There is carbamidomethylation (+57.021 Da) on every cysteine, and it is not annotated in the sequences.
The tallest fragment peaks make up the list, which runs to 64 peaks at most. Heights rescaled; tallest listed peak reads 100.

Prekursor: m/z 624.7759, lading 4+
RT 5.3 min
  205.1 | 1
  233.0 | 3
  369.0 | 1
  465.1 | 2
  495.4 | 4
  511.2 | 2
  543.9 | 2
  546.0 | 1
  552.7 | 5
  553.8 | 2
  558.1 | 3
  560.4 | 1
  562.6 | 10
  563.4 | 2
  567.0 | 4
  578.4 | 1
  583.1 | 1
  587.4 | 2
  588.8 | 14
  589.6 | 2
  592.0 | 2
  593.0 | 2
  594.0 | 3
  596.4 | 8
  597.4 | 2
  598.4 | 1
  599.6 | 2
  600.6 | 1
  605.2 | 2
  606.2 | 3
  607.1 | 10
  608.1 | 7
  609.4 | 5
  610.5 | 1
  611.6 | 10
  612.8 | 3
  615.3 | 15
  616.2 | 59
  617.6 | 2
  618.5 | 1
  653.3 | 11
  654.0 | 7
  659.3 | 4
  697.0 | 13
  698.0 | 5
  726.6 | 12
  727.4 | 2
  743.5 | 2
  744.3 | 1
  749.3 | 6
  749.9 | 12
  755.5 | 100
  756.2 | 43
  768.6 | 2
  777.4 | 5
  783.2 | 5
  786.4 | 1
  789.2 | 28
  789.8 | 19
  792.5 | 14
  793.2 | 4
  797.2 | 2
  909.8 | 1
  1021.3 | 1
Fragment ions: 495.4 y10^2 | 607.1 y21^3 | 726.6 y24^3 | 755.5 y25^3 | 233.0 b2 | 653.3 y14^2 or b15^2 | 697.0 y15^2 or b16^2 | 789.2 y26^3 or y18-NH3^2
Possible peptides:
* MTSSDRPGAGGSSGGSDRPGGSGSRES, 99%
Calculated mass: 2495.0691 Da; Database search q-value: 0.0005; Neutral mass: 2495.074 Da; Order not shown by the fragments: M1-T2, S4-R6, P7-D17, R18-S27

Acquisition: The protein sample was treated with trypsin for digestion. Acquisition instrument: LTQ Orbitrap. The fragment scans are low resolution (about ±0.5 m/z).